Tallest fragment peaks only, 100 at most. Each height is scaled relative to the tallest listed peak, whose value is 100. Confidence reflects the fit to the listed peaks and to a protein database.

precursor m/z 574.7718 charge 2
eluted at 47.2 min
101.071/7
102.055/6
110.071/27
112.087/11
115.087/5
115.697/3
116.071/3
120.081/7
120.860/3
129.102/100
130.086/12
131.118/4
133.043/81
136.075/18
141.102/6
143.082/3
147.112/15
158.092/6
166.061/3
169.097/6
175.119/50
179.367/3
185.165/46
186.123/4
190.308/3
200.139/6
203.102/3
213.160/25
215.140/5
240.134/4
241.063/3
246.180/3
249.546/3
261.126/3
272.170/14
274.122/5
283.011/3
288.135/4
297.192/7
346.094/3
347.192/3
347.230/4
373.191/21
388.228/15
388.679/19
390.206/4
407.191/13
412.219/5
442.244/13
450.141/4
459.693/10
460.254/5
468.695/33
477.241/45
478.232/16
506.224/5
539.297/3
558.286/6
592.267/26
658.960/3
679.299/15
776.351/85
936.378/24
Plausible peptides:
* VLC[Carbamidomethyl]PSN[Deamidated]SSQR, highly likely
Mods: carbamidomethylation on C3 and deamidation on N6 | Monoisotopic mass: 1147.5292 Da | Mass error: -0.1 ppm | Protein: Aurora kinase A (AURKA, O14965) | Location: 47-56 | Protein's organism: Homo sapiens | Neutral mass: 1147.529 Da
Fragment annotation: y1 = 175.12 | y3 = 390.21 | y4 = 477.24 | y5 = 592.27 | y6 = 679.30 | y7 = 776.35 | y7^2 = 388.68 | y8 = 936.38 | y8^2 = 468.70 | b2 = 213.16 | b3 = 373.19 | y1-17 = 158.09 | y8-18^2 = 459.69 | a2 = 185.17 | LC[Carbamidomethyl] internal = 274.12 | imm(Q) = 101.07 | imm(R-17) = 112.09 | imm(C(cam)) = 133.04

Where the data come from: Sample from Homo sapiens. Sample details: strain: primary erythroid progenitor (CFU-E) cells; material: whole cell lysate; clinical group: healthy donor; treatment: unstimulated, growth factor deprived; method: label-free LC-MS/MS, Q Exactive. Digestion protease: trypsin. Fragmentation used: HCD.